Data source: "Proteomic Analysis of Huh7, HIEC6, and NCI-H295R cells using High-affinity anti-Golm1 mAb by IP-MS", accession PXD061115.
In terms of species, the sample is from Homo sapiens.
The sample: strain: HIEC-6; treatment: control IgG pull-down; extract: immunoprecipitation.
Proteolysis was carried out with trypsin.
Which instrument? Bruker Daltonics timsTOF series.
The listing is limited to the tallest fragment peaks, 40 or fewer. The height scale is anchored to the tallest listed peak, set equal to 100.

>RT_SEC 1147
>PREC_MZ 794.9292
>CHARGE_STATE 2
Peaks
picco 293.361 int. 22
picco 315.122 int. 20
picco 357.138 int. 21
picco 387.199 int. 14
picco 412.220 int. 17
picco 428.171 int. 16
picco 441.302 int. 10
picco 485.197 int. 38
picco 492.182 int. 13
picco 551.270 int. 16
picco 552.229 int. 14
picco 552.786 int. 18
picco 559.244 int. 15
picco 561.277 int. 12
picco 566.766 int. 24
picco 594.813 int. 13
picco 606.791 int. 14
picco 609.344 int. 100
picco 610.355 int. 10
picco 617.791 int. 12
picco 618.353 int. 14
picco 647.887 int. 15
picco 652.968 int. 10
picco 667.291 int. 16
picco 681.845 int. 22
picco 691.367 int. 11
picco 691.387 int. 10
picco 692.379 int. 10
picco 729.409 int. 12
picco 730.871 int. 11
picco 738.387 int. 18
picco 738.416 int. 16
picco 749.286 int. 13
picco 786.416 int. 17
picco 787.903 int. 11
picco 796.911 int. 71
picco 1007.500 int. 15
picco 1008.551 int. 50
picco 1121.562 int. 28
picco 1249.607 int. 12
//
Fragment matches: 691.367 y6, 1249.607 y11, 681.845 y12(2+), 738.387 y13(2+), 786.416 precursor-NH3(2+)
ID: LLLENDSLSKDVSR, 90%
Mods: none
Chemical formula: C67H117N19O25
Calculated mass: 1587.8468 Da
Precursor error: -1.9 ppm
Backbone bonds with an ion: 4 of 13
Source protein: Uveal autoantigen with coiled-coil domains and ankyrin repeats (UACA, Q9BZF9)
Protein positions: 785-798
Organism: Homo sapiens
Measured neutral mass: 1587.844 Da
Residues the ladder does not order: E4-L8, S9-R14